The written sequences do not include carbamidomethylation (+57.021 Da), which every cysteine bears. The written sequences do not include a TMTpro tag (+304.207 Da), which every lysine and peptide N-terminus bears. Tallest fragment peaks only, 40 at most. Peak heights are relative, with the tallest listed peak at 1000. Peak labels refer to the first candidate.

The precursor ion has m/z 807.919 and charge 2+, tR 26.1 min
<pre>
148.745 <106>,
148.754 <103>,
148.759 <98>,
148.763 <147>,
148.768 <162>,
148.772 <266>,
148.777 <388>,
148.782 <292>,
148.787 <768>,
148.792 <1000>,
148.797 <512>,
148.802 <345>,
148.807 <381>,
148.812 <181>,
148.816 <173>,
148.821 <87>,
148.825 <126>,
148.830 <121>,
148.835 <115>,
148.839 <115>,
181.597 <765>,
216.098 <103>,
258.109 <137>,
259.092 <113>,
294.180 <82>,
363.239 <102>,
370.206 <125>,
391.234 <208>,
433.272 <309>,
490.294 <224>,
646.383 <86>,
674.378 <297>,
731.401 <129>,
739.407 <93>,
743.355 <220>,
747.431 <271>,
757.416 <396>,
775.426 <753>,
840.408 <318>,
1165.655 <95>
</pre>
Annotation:
b5: 775.426
b5-H2O: 757.416
y8: 840.408
b1: 433.272
b4: 674.378
a5: 747.431
b2: 490.294
y7: 743.355
int. PPPV: 391.234
y2-H2O: 258.109
y2-NH3: 259.092
b9: 1165.655
a4: 646.383
int. PPV: 294.180
First choice: QGPSTPPPVSSQE
Conf.: 99%
Calculated mass: 1613.8222 Da | Share of listed intensity explained: 34% | Cleavages seen: 6 of 12 | Species: Mus musculus | Order not shown by the fragments: P3-S4, P7-V9, S10-E13

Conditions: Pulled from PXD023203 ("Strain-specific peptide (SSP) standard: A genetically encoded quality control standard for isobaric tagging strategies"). The sample originates from Mus musculus. The sample: material: liver; mixed channels: liver from 8 mouse strains (129S1/SvImJ, A/J, C57BL/6J, CAST/EiJ, NOD/ShiLtJ, NZO/HlLtJ, PWK/PhJ, WSB/EiJ). Enzyme: trypsin. Fragment spectra were generated by HCD and measured on Orbitrap Eclipse.